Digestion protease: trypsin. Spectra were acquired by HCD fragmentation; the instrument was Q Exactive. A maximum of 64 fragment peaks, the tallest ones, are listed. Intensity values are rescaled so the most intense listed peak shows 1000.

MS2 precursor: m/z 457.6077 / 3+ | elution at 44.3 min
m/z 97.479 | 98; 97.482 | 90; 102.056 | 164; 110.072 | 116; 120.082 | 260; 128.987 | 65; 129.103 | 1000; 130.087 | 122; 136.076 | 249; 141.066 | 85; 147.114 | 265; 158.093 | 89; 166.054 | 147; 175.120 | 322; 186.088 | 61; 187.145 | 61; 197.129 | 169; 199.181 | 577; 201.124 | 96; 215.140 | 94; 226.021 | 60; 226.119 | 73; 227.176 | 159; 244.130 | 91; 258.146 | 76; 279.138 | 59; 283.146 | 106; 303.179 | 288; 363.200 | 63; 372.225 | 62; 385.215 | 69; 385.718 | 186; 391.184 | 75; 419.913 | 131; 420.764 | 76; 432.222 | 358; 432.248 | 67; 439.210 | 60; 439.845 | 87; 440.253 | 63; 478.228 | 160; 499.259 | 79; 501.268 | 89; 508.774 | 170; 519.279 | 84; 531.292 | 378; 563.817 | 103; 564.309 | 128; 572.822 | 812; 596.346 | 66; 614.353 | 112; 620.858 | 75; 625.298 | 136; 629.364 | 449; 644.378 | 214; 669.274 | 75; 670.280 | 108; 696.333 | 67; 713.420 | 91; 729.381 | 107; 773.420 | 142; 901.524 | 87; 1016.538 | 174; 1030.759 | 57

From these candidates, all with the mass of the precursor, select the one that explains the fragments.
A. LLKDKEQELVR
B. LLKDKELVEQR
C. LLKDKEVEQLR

B = LLKDKELVEQR. Matched b and y ion counts: 9 for A, 12 for B and 9 for C.

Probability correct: 99%
Ion assignments: 572.822 (y9^2), 199.181 (a2), 629.364 (y10^2), 531.292 (y4), 432.222 (y3), 175.120 (y1), 303.179 (y2), 644.378 (y5), 1016.538 (y8), 508.774 (y8^2), 102.056 (Imm-E), 227.176 (b2), 773.420 (y6), 419.913 (y10^3), 564.309 (y9-NH3^2), 563.817 (y9-H2O^2), 244.130 (internal KD), 158.093 (y1-NH3), 501.268 (internal KDKE), 420.764 (b7^2), 258.146 (internal KE), 372.225 (internal KDK)